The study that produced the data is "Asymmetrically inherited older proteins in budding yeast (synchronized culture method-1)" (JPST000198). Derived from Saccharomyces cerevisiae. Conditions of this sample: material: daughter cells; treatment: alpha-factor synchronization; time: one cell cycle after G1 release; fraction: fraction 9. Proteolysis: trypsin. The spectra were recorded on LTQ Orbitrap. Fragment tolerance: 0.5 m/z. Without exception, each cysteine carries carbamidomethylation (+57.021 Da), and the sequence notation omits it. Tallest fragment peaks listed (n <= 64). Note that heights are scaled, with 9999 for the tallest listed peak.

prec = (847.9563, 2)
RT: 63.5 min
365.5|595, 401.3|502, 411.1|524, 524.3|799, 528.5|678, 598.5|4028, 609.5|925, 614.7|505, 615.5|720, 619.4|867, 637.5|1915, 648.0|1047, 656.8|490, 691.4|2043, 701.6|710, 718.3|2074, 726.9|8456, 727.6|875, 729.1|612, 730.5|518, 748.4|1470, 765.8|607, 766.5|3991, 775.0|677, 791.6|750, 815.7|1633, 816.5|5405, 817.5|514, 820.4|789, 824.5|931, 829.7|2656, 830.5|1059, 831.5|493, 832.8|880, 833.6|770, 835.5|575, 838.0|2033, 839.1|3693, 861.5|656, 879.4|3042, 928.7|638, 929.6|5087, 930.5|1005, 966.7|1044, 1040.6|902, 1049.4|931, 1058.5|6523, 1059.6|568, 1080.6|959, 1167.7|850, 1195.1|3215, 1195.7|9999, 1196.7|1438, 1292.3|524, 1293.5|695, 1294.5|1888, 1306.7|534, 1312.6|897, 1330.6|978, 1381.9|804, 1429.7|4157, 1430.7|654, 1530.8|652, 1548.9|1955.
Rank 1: IEASVHEISNSYVLK(+6.02)
Estimated confidence: 99%
Alternatives: -
Mods: a heavy SILAC label on K15; Monoisotopic mass: 1693.8982 Da; Matched intensity: 73%; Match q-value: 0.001; Source protein: U3 small nucleolar RNA-associated protein 10 (UTP10, P42945); Location: 1524-1538; Neutral mass: 1693.898 Da; Residues whose order the peaks leave open: L14-K15
Interpreted peaks:
365.5: y3
401.3: b4
528.5: y4
598.5: y10^2+
609.5: a6
615.5: y5
619.4: b6-18
637.5: b6
648.0: y11^2+
691.4: y12^2+
726.9: y13^2+
748.4: b7-18
766.5: b7
791.6: y14^2+
816.5: y7
817.5: y7 M+1
839.1: p-18^2+
861.5: b8-18
879.4: b8
929.6: y8
930.5: y8 M+1
966.7: b9
1040.6: y9-18
1058.5: y9
1059.6: y9 M+1
1080.6: b10
1167.7: b11
1195.7: y10
1196.7: y10 M+1
1294.5: y11
1312.6: b12-18
1330.6: b12
1381.9: y12
1429.7: b13
1430.7: b13 M+1